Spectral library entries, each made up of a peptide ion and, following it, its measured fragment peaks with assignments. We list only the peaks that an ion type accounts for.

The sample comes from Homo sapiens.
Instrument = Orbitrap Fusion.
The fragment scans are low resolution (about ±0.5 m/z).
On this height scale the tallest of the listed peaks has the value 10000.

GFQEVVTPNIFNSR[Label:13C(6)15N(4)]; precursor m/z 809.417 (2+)
BEGIN PEAKS
peak(177.09, 2000) a2
peak(185.14, 795) y1
peak(205.13, 1388) b2
peak(333.14, 1903) b3
peak(462.27, 2227) b4
peak(463.22, 473) b4 M+1
peak(516.28, 924) y4-17
peak(533.33, 1581) y4
peak(561.35, 959) b5
peak(839.46, 688) y7-18
peak(857.47, 7207) y7
peak(940.49, 462) y8-18
peak(958.50, 6748) y8
peak(959.49, 2440) y8 M+1
peak(1039.58, 517) y9-18
peak(1057.59, 10000) y9
peak(1058.56, 4177) y9 M+1
peak(1156.62, 3281) y10
peak(1157.61, 1667) y10 M+1
peak(1285.65, 2153) y11
peak(1286.68, 1494) y11 M+1
END PEAKS
Match confidence: firm

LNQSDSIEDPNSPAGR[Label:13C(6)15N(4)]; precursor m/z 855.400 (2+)
BEGIN PEAKS
peak(185.09, 1180) y1
peak(228.08, 1010) b2
peak(356.16, 757) b3
peak(410.21, 2067) y4
peak(412.17, 1078) y8^2+
peak(497.22, 1122) y5
peak(708.35, 10000) y7
peak(709.32, 2322) y7 M+1
peak(823.39, 1538) y8
peak(952.35, 2808) y9
peak(953.35, 1088) y9 M+1
peak(1065.43, 1011) y10
peak(1066.42, 628) y10 M+1
peak(1152.49, 1865) y11
peak(1153.43, 773) y11 M+1
peak(1267.53, 1127) y12
peak(1268.51, 828) y12 M+1
peak(1354.54, 1787) y13
peak(1355.52, 1256) y13 M+1
peak(1379.45, 657) b13-18
END PEAKS
Match confidence: firm

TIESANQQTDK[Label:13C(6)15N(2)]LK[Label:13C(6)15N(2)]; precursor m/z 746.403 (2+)
BEGIN PEAKS
peak(137.06, 1343) y1-18
peak(155.08, 877) y1
peak(187.12, 10000) a2
peak(215.13, 2902) b2
peak(268.17, 682) y2
peak(344.15, 711) b3
peak(404.30, 815) y3
peak(574.88, 1026) y10^2+
peak(620.42, 857) y5
peak(630.48, 1295) y11-18^2+
peak(639.55, 1447) y11^2+
peak(737.63, 1301) precursor-18^2+
peak(859.42, 500) y7-17
peak(876.50, 510) y7
peak(990.53, 1830) y8
peak(991.51, 680) y8 M+1
peak(1061.56, 1175) y9
peak(1062.52, 598) y9 M+1
peak(1148.59, 2519) y10
peak(1149.56, 1362) y10 M+1
peak(1259.61, 957) y11-18
peak(1277.60, 3268) y11
peak(1278.59, 2120) y11 M+1
END PEAKS
Match confidence: firm

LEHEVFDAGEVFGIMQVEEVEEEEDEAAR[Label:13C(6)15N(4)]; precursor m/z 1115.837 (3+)
BEGIN PEAKS
peak(185.16, 3215) y1
peak(327.23, 2433) y3
peak(456.25, 3909) y4
peak(509.27, 2343) b4
peak(564.44, 2356) b10^2+
peak(571.28, 2401) y5
peak(608.36, 3032) b5
peak(700.31, 3401) y6
peak(755.36, 2217) b6
peak(829.38, 4036) y7
peak(870.46, 2852) b7
peak(941.42, 3638) b8
peak(942.42, 2142) b8 M+1
peak(958.39, 5195) y8
peak(959.35, 3162) y8 M+1
peak(998.41, 2422) b9
peak(1069.47, 2191) y9-18
peak(1087.42, 10000) y9
peak(1088.44, 5601) y9 M+1
peak(1127.47, 7451) b10
peak(1128.48, 4937) b10 M+1
peak(1186.47, 6021) y10
peak(1187.46, 4199) y10 M+1
peak(1226.55, 5498) b11
peak(1227.49, 4016) b11 M+1
peak(1315.54, 5435) y11
peak(1316.53, 3462) y11 M+1
peak(1373.60, 2200) b12
peak(1430.61, 4617) b13
peak(1431.58, 3521) b13 M+1
peak(1444.53, 8638) y12
peak(1445.52, 7441) y12 M+1
peak(1543.60, 6001) y13
peak(1544.62, 5830) y13 M+1
END PEAKS
Match confidence: firm